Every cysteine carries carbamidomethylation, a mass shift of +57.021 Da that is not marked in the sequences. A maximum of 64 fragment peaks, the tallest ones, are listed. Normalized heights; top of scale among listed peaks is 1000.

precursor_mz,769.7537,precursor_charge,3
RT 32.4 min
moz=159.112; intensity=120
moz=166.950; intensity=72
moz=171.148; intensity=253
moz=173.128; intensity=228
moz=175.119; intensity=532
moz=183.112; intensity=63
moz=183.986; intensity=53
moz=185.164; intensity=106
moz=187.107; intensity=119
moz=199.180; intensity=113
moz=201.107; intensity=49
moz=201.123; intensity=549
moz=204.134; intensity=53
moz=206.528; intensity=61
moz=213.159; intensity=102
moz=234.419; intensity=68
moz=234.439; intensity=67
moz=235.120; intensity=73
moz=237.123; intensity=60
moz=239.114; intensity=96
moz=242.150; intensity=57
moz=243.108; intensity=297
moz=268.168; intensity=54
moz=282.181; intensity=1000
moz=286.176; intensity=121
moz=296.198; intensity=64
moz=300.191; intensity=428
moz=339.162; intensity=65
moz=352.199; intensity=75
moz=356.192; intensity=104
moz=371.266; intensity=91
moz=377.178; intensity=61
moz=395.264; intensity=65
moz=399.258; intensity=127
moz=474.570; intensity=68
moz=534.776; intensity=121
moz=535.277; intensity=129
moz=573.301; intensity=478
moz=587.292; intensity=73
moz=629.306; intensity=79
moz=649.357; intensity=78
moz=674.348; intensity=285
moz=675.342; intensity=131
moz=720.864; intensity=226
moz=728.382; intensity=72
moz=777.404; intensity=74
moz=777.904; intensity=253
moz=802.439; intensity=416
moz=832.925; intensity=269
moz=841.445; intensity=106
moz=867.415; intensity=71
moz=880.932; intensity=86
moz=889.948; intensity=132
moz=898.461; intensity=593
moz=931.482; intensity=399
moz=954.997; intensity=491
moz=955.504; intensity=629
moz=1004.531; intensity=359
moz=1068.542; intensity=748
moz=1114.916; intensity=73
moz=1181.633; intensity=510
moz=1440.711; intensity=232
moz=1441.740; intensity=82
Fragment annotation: 282.181 -> b(3)-H2O | 1068.542 -> y(9) | 955.504 -> y(16)++ iso1 | 898.461 -> y(15)++ | 201.123 -> b(2) | 175.119 -> y(1) | 1181.633 -> y(10) | 954.997 -> y(16)++ | 573.301 -> y(5) | 300.191 -> b(3) | 802.439 -> y(7) | 931.482 -> y(8) | 1004.531 -> y(17)++ | 243.108 -> int(NQ) | 674.348 -> y(6) | 832.925 -> y(14)-NH3++ | 1440.711 -> y(12) | 173.128 -> a(2) | 720.864 -> y(12)++ | 889.948 -> y(15)-NH3++ | 535.277 -> y(9)++ iso1 | 399.258 -> b(4) | 534.776 -> y(9)++ | 286.176 -> int(SVV) | 159.112 -> int(SV-CO) | 187.107 -> int(SV) | 185.164 -> int(VL-CO) | 841.445 -> y(14)++ | 356.192 -> int(LNQ) | 213.159 -> int(VL) | 371.266 -> a(4) | 777.404 -> y(13)++ | 183.112 -> b(2)-H2O | 377.178 -> y(3) | 242.150 -> int(QL)
Possible peptides: {"LSVVLNQLCVLHEKTPVSDR": "99%"}
PTMs: only the fixed ones | Chemical formula: C100H171N29O31S | Monoisotopic mass: 2306.2417 Da | Intensity explained: 81%

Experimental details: The sample was prepared from Homo sapiens. Sample details: material: lung tissue; clinical group: adjacent non-tumor lung; method: label-free LC-MS/MS, Q Exactive, basic reversed-phase fractionation; fraction: bRPLC fraction 06. Precursors were fragmented using HCD.